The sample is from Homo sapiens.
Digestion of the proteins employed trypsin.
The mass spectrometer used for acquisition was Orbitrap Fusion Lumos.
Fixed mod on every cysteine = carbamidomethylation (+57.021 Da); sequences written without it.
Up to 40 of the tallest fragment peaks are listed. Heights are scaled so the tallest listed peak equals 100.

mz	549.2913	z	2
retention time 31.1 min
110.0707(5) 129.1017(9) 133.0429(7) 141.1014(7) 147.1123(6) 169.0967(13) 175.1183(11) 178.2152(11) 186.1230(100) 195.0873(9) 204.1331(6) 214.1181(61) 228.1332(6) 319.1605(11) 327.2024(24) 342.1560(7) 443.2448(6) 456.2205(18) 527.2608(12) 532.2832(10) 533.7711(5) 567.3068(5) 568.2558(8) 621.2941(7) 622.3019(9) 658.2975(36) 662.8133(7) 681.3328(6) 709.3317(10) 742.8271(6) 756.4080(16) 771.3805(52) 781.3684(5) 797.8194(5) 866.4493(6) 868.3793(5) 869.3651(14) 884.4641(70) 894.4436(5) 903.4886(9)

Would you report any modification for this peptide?
No, nothing to report.

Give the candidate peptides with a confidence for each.
NVILMAHDGK (very strong, 99%)

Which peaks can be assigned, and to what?
mz,ion
147.1123,y1
204.1331,y2
319.1605,y3
456.2205,y4
527.2608,y5
658.2975,y6
771.3805,y7
884.4641,y8
214.1181,b2
327.2024,b3
894.4436,b8
129.1017,y1-H2O
866.4493,y8-H2O
186.1230,a2
110.0707,immonium H

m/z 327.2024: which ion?
m/z 327.2024: b3, the first 3 residues (NVI), charge 1+.